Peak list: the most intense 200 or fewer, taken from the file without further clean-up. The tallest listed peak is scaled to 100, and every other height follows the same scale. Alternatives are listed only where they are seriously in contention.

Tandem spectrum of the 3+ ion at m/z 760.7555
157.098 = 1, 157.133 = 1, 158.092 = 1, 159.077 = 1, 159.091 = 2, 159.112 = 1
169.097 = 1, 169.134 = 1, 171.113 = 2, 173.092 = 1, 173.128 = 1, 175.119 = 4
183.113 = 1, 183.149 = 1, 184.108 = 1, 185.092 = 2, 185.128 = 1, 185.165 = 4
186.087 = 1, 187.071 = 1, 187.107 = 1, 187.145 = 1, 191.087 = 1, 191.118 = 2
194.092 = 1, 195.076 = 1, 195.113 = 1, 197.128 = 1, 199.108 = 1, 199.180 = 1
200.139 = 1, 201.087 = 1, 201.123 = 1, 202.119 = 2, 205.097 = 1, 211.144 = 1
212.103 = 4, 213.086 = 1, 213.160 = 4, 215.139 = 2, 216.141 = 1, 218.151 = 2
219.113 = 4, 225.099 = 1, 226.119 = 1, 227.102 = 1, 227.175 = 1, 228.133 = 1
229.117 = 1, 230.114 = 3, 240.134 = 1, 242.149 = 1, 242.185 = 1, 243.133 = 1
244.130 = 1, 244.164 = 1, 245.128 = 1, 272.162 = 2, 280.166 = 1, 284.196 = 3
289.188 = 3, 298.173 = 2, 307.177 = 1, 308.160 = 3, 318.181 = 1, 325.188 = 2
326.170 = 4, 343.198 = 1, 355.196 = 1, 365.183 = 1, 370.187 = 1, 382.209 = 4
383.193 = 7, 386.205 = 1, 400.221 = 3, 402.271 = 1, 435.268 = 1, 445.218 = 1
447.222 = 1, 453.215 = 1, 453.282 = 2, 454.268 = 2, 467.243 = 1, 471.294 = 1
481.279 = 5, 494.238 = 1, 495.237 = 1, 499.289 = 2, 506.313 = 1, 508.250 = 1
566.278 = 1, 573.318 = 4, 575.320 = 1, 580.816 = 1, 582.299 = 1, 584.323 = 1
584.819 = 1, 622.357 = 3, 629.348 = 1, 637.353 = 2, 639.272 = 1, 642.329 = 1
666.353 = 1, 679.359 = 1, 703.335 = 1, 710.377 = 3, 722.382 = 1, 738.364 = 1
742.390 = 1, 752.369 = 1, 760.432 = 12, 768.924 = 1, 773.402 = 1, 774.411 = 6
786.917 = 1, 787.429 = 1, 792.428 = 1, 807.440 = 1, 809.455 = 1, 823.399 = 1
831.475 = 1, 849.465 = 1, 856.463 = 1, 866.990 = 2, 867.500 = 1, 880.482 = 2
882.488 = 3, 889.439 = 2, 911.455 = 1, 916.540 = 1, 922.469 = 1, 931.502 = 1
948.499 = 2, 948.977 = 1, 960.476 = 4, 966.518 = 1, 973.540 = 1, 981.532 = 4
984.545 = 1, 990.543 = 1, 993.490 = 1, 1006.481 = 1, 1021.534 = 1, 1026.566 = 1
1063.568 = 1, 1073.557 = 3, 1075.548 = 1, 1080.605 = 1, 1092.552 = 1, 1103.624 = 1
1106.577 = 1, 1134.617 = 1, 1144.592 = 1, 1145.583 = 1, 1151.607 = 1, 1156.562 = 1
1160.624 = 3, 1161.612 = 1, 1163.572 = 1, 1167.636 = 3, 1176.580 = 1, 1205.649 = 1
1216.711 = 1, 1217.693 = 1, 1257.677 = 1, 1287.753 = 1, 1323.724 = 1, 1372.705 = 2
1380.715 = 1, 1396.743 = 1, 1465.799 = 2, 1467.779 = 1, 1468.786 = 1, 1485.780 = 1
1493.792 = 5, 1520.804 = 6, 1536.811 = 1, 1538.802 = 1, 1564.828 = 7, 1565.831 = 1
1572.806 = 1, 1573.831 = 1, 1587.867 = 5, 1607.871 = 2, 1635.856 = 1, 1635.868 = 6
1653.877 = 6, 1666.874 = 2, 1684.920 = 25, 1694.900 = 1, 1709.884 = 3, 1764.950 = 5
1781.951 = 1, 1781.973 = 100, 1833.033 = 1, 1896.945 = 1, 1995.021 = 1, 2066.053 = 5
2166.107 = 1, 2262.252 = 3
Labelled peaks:
* 218.151 = y2+
* 289.188 = y3+
* 402.271 = y4+
* 622.357 = y6+
* 990.543 = y9+
* 1103.624 = y10+
* 1216.711 = y11+
* 1287.753 = y12+
* 1587.867 = y15+
* 1684.920 = y16+
* 1781.973 = y17+
* 230.114 = b2+
* 343.198 = b3+
* 400.221 = b4+
* 499.289 = b5+
* 807.440 = b9+
* 200.139 = y2-H2O+
* 201.123 = y2-NH3+
* 272.162 = y3-NH3+
* 1764.950 = y17-NH3+
* 882.488 = y17-H2O++
* 212.103 = b2-H2O+
* 213.086 = b2-NH3+
* 325.188 = b3-H2O+
* 326.170 = b3-NH3+
* 382.209 = b4-H2O+
* 383.193 = b4-NH3+
* 481.279 = b5-H2O+
* 849.465 = b17-H2O++
* 202.119 = a2+
* 471.294 = a5+
* 157.098 = int GV
* 157.133 = int AL-CO
* 169.134 = int VP-CO
* 171.113 = int LG
* 185.128 = int AL
* 187.145 = int TL-CO
* 195.113 = int PP
* 197.128 = int VP
* 199.180 = int LI-CO
* 215.139 = int TL
* 227.175 = int LI
* 495.237 = int PPGGW
* 159.091 = imm W
* 216.141 = int TL isotope
Best match: QTLGVPPGGWALIRPDGYLAAK [0.90]
Modifications: none
Molecular formula: C106H166N28O28
Monoisotopic mass: 2279.2426 Da
Error: +0.9 ppm
Bond coverage: 15 of 21
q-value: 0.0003
Protein match: Pentachlorophenol 4-monooxygenase (pcpB3, A0ABY3YUB9)
Organism: Streptomyces rimosus
Precursor neutral mass: 2279.245 Da
Residues the ladder does not order: Q1-T2, R14-D16, G17-Y18, A21-K22

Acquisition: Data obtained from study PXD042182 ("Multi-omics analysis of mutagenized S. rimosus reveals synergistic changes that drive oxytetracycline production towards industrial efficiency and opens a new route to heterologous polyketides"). Derived from Streptomyces rimosus subsp. rimosus. The sample: material: cells. Proteins were proteolysed with trypsin. Mass spectrometer: Q Exactive HF. Fragment m/z values are singly charged equivalents where a charge could be assigned, and as recorded otherwise.